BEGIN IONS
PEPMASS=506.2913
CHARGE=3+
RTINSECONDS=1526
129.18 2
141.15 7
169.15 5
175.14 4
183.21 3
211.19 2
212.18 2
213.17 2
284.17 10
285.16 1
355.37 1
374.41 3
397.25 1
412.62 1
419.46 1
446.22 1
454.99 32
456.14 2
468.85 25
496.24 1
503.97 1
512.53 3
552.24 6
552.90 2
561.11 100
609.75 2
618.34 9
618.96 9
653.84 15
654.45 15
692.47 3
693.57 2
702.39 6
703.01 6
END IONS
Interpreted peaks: {"175.14": "y1 +R", "454.99": "y8^2", "512.53": "y9^2 +D", "561.11": "y10^2 +P", "374.41": "y10^3", "618.34": "y11^2 +D", "653.84": "y12^2 +A", "702.39": "y13^2 +P", "468.85": "y13^3", "211.19": "b2 +LP", "692.47": "y6-NH3", "183.21": "a2"}
Sequences that fit:
1) LPADPDAKPRPLAR (99%)
Modifications: none | Calculated monoisotopic mass: 1515.8522 Da | Explained intensity: 71% | Bonds covered: 7 of 13 | Taxon: Mycolicibacterium smegmatis | Measured neutral mass: 1515.852 Da | Residues the ladder does not order: A7-A13

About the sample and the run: organism=Mycolicibacterium smegmatis. Experimental condition: material: whole cells; medium: Middlebrook 7H9; time: mid-exponential phase (OD600 0.8); genotype: wild type. Proteins were digested with trypsin. The measurements were made on Orbitrap Fusion. Fragments were measured at unit resolution, so match them within 0.5 m/z.